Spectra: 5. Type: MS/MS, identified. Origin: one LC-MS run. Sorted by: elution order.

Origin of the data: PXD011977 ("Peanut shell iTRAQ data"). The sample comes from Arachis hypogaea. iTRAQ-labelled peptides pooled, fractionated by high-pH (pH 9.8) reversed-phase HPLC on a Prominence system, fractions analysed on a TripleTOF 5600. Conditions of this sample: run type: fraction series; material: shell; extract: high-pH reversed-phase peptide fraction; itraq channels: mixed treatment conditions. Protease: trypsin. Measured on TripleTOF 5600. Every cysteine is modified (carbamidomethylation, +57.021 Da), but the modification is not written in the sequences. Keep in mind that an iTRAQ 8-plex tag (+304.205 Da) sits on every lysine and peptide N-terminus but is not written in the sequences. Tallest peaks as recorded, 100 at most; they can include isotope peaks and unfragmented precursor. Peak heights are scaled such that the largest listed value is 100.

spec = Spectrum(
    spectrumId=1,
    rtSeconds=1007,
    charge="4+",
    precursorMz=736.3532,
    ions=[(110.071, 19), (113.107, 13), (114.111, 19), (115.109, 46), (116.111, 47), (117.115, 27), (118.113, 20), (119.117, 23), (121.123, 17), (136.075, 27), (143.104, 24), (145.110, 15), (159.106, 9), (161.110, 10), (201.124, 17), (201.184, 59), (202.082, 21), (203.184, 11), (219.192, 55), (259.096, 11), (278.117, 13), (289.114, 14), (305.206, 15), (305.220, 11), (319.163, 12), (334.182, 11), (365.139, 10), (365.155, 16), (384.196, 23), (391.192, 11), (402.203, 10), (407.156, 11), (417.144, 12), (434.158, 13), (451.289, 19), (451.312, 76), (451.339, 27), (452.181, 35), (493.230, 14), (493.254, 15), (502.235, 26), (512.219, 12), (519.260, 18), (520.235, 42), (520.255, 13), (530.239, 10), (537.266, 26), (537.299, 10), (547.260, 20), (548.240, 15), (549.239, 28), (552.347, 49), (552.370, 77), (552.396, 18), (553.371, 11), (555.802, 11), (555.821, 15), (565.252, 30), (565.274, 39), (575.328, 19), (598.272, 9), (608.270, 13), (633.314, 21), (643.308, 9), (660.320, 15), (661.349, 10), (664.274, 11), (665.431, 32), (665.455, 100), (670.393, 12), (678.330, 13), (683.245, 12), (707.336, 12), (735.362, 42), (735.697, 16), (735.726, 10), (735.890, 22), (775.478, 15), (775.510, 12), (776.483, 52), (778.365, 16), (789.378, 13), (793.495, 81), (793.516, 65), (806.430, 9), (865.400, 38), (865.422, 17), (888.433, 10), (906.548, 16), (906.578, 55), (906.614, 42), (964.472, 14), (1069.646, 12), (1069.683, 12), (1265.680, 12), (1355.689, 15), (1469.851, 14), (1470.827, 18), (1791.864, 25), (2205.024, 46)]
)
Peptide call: KEEDPSMHDDWVSAVDGSSSR (high)
Mods: only the fixed ones | Theoretical neutral mass: 2941.3973 Da | Error: -4.6 ppm | Backbone bonds with an ion: 8 of 20 | Precursor neutral mass: 2941.384 Da | Order not fixed by the main ion series: K1-D4, P5-W11, G17-S18, S19-R21
Fragment ions: 493.230 y5, 608.270 y6 +D, 707.336 y7 +V, 778.365 y8 +A, 865.400 y9 +S, 964.472 y10 +V, 555.821 b4 2+, 660.320 b11 3+, 865.422 b18 3+, 888.433 b10-NH3 2+, 110.071 imm H, 113.107 reporter, 114.111 reporter, 115.109 reporter, 116.111 reporter, 117.115 reporter, 118.113 reporter, 119.117 reporter

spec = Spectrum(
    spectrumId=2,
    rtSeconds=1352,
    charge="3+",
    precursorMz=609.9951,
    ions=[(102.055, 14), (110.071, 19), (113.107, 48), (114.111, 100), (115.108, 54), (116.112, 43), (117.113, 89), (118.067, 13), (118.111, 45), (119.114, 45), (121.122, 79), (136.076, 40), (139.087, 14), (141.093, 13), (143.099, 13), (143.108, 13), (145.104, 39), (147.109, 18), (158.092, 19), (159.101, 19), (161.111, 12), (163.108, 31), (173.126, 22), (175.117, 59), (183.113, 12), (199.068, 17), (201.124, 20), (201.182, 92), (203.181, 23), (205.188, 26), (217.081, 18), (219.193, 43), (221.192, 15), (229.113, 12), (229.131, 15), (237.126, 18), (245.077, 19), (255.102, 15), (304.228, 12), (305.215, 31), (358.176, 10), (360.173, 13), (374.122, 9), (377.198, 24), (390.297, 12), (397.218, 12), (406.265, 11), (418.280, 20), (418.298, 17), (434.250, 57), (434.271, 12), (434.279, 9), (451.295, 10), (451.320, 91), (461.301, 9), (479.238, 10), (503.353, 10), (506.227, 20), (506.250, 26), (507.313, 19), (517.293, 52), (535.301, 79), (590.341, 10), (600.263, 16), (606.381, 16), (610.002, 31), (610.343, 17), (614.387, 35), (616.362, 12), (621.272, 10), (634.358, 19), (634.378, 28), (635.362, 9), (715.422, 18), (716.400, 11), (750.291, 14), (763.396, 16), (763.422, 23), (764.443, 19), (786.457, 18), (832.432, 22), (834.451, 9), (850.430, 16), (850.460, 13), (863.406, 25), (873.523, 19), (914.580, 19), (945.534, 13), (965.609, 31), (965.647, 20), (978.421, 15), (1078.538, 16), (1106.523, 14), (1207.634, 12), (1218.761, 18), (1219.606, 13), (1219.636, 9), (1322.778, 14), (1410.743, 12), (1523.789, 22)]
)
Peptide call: IKDIEDEMAR (high)
Mods: only the fixed ones | Theoretical neutral mass: 1827.0022 Da | Error: -21.1 ppm | Backbone bonds with an ion: 7 of 9 | Precursor neutral mass: 1826.963 Da | Order not fixed by the main ion series: I4-E5, M8-A9
Fragment ions: 175.117 y1 +R, 377.198 y3 +MA, 506.250 y4 +E, 621.272 y5 +D, 863.406 y7 +IE, 978.421 y8 +D, 1410.743 y9 +K, 418.298 b1 +I, 965.609 b3 +KD, 1322.778 b6 +IED, 158.092 y1-NH3, 229.131 y2-NH3, 360.173 y3-NH3, 390.297 a1, 102.055 imm E, 305.215 intact tag, 113.107 reporter, 114.111 reporter, 115.108 reporter, 116.112 reporter, 117.113 reporter, 118.111 reporter, 119.114 reporter, 121.122 reporter

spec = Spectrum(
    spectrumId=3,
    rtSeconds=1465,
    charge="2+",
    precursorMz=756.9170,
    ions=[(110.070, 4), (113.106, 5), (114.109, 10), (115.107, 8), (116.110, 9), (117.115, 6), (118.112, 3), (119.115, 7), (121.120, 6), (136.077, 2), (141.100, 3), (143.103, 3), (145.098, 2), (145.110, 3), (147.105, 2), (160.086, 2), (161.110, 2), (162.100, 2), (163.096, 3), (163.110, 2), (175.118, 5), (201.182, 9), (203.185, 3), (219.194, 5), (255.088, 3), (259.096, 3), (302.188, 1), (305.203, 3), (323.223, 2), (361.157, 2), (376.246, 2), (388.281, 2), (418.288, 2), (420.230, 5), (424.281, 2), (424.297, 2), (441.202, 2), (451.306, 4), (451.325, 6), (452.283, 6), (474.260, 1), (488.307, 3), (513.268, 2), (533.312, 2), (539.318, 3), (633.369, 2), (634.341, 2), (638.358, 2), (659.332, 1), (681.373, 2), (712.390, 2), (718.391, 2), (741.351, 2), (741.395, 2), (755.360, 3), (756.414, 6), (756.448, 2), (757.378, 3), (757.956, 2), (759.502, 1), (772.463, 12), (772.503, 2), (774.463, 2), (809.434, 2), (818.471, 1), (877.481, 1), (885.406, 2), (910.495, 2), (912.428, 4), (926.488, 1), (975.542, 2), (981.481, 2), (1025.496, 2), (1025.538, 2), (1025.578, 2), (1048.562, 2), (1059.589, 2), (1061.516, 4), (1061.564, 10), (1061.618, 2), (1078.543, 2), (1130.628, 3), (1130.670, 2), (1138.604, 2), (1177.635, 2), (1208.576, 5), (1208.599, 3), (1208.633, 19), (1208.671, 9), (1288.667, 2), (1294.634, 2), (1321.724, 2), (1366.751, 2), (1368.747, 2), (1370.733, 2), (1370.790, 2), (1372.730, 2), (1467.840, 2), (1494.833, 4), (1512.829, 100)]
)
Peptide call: FSSDGNILLSR (high)
Mods: only the fixed ones | Theoretical neutral mass: 1511.8251 Da | Error: -3.7 ppm | Backbone bonds with an ion: 7 of 10 | Precursor neutral mass: 1511.819 Da | Order not fixed by the main ion series: S3-D4, G5-N6, L9-S10
Fragment ions: 175.118 y1 +R, 772.463 y7, 1061.564 y10 +SSD, 452.283 b1 +F, 539.318 b2 +S, 912.428 b6, 1025.538 b7 +I, 1138.604 b8 +L, 424.281 a1, 1512.829 precursor, 113.106 reporter, 114.109 reporter, 115.107 reporter, 116.110 reporter, 117.115 reporter, 118.112 reporter, 119.115 reporter, 121.120 reporter

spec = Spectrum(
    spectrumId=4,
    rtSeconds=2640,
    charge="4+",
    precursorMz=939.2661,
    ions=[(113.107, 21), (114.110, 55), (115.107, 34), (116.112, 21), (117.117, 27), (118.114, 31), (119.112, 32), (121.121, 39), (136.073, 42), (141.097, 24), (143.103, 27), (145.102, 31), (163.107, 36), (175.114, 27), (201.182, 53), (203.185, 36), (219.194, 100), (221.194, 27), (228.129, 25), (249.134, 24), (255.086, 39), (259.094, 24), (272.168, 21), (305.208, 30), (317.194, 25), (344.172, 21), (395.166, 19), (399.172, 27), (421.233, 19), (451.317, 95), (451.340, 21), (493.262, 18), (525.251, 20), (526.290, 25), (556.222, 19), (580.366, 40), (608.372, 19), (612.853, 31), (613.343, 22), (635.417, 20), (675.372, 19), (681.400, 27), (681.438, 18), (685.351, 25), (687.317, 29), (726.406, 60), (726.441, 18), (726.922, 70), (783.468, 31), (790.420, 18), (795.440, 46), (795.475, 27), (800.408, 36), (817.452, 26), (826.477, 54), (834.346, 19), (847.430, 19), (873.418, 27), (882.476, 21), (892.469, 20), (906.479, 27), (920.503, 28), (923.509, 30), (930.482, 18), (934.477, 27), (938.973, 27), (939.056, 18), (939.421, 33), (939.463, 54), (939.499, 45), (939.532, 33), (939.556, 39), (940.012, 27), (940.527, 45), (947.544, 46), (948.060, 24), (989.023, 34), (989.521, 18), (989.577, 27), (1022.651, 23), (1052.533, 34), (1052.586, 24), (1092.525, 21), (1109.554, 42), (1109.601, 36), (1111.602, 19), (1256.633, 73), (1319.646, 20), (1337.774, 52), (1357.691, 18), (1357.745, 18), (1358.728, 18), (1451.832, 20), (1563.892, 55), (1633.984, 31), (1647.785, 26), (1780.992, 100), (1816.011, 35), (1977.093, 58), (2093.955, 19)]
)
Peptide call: KLGDSDLNISEITLGTMTFGEQNTEK (very high)
Mods: only the fixed ones | Theoretical neutral mass: 3752.9910 Da | Error: +11.8 ppm | Backbone bonds with an ion: 16 of 25 | Precursor neutral mass: 3753.035 Da | Order not fixed by the main ion series: K1-D4, S5-D6, I9-S10, T13-M17
Fragment ions: 451.317 y1 +K, 580.366 y2 +E, 681.400 y3 +T, 795.440 y4 +N, 923.509 y5 +Q, 1052.533 y6 +E, 1109.554 y7 +G, 1256.633 y8 +F, 1357.691 y9 +T, 1022.651 b4, 612.853 b6 2+ +SD, 1337.774 b7 +L, 1451.832 b8 +N, 726.406 b8 2+, 826.477 b10 2+ +IS, 1780.992 b11 +E, 947.544 b12 2+ +I, 906.479 y5-NH3, 1092.525 y7-NH3, 882.476 b11-NH3 2+, 1977.093 b13-H2O, 113.107 reporter, 114.110 reporter, 115.107 reporter, 116.112 reporter, 117.117 reporter, 118.114 reporter, 119.112 reporter, 121.121 reporter

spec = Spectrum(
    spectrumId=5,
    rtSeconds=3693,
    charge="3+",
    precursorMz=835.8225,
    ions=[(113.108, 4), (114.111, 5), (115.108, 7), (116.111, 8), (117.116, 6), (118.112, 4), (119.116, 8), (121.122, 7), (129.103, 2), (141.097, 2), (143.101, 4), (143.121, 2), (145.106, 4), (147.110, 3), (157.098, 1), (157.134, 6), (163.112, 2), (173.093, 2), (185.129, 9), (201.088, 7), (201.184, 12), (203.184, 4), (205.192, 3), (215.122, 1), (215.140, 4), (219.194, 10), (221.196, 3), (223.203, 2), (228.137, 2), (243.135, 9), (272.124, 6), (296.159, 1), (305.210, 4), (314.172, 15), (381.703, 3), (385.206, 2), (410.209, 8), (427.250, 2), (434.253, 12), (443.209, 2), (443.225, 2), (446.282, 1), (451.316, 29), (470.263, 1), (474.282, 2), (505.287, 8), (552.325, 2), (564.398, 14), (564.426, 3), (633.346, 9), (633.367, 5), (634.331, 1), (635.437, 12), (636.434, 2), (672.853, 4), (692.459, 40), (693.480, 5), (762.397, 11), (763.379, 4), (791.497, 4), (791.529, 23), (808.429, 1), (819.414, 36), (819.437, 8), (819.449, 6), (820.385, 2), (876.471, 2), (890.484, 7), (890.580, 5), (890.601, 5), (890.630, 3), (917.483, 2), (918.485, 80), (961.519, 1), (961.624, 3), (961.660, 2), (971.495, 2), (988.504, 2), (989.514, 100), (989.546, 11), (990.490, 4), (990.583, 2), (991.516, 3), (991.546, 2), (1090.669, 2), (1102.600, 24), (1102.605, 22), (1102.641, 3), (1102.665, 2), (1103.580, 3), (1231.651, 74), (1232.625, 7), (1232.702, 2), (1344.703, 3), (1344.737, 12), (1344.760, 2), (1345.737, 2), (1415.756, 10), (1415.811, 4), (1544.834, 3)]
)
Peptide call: EAQEGVAIEIAEAVVGALK (very high)
Mods: only the fixed ones | Theoretical neutral mass: 2504.4311 Da | Error: +5.8 ppm | Backbone bonds with an ion: 18 of 18 | Precursor neutral mass: 2504.446 Da | Order not fixed by the main ion series: none
Fragment ions: 451.316 y1 +K, 564.398 y2 +L, 635.437 y3 +A, 692.459 y4 +G, 791.529 y5 +V, 890.601 y6 +V, 961.624 y7 +A, 1090.669 y8 +E, 434.253 b1 +E, 505.287 b2 +A, 633.346 b3 +Q, 762.397 b4 +E, 819.414 b5 +G, 918.485 b6 +V, 989.514 b7 +A, 1102.605 b8 +I, 1231.651 b9 +E, 1344.737 b10 +I, 1415.756 b11 +A, 1544.834 b12 +E, 971.495 b7-H2O, 890.484 a6, 961.519 a7, 129.103 internal GV-CO, 157.098 internal GV, 157.134 internal AI-CO, 173.093 internal AE-CO, 185.129 internal AI, 201.088 internal AE, 215.140 internal IE-CO, 243.135 internal IE, 272.124 internal AEA, 296.159 internal AIE-H2O, 314.172 internal AIE, 385.206 internal IAEA, 305.210 intact tag, 113.108 reporter, 114.111 reporter, 115.108 reporter, 116.111 reporter, 117.116 reporter, 118.112 reporter, 119.116 reporter, 121.122 reporter, 1345.737 b10 13C